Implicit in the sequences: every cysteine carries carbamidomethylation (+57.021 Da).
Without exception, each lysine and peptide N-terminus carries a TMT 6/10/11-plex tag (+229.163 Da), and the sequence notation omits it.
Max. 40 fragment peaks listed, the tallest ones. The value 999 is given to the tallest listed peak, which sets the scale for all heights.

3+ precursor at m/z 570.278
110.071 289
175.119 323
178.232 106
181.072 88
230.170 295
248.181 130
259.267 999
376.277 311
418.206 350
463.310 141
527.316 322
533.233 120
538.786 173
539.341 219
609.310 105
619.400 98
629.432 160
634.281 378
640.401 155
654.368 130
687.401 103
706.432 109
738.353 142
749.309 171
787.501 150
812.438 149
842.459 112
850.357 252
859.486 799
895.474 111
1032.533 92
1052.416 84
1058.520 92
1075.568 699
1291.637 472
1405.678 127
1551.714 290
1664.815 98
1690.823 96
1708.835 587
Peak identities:
- 175.119: y1 +R
- 418.206: y3 +NE
- 533.233: y4 +D
- 634.281: y5 +T
- 749.309: y6 +D
- 850.357: y7 +T
- 1052.416: y9 +SD
- 859.486: b6
- 1075.568: b8 +TD
- 1291.637: b10 +TD
- 1405.678: b11 +N
- 527.316: b3-NH3
- 640.401: b4-NH3
- 842.459: b6-NH3
- 1708.835: prec
- 230.170: intact tag
Peptide: RTGLSDTDTDNER [secure, 99%]
Mods: only the fixed ones; Formula: C64[13C]4H114N21[15N]O29; Share of listed intensity explained: 54%; Bonds covered: 8 of 12; Neutral mass: 1707.812 Da; Residues the ladder does not order: R1-L4, S5-D6

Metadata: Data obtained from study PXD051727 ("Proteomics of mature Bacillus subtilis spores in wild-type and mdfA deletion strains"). The specimen is from Bacillus subtilis PY79. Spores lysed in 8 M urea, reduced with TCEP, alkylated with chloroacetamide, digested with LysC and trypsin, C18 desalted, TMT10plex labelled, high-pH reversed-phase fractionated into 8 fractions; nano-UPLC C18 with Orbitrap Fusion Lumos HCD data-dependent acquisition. Conditions of this sample: strain: PY79; material: mature spores; extract: high pH reversed-phase peptide fraction; fraction: 1. Proteolysis was carried out with trypsin.